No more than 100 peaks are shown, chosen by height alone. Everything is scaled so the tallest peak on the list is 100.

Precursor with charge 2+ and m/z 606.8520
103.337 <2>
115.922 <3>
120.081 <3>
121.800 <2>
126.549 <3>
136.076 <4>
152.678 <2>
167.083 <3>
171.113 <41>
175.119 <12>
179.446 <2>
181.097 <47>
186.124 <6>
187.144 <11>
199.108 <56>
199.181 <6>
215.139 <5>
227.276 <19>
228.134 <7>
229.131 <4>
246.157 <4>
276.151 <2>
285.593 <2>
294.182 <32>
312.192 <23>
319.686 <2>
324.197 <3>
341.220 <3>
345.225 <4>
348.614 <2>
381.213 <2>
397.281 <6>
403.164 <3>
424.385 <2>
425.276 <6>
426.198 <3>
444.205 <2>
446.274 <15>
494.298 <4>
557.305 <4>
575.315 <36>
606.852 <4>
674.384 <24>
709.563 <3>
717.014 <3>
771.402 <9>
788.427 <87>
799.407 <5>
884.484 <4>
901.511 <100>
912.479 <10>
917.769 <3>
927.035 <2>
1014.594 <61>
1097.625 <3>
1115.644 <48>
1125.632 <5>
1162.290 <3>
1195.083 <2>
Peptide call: PTILNVETVAR (99%)
Molecular formula: C53H93N15O17
Calculated mass: 1211.6874 Da
Intensity explained: 85%
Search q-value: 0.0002
Precursor neutral mass: 1211.689 Da
Fragment assignments: a2 at 171.113; y1 at 175.119; b2-H2O at 181.097; internal TI-CO at 187.144; b2 at 199.108; internal TI at 215.139; internal LN at 228.134; y2-NH3 at 229.131; y2 at 246.157; b3-H2O at 294.182; b3 at 312.192; internal ILN at 341.220; y3 at 345.225; a4 at 397.281; b4 at 425.276; y4 at 446.274; y5-H2O at 557.305; y5 at 575.315; precursor²⁺ at 606.852; y6 at 674.384; y7-NH3 at 771.402; y7 at 788.427; y8-NH3 at 884.484; y8 at 901.511; y9 at 1014.594; y10-H2O at 1097.625; y10 at 1115.644

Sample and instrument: The proteins had been digested by trypsin. Fragmentation = HCD.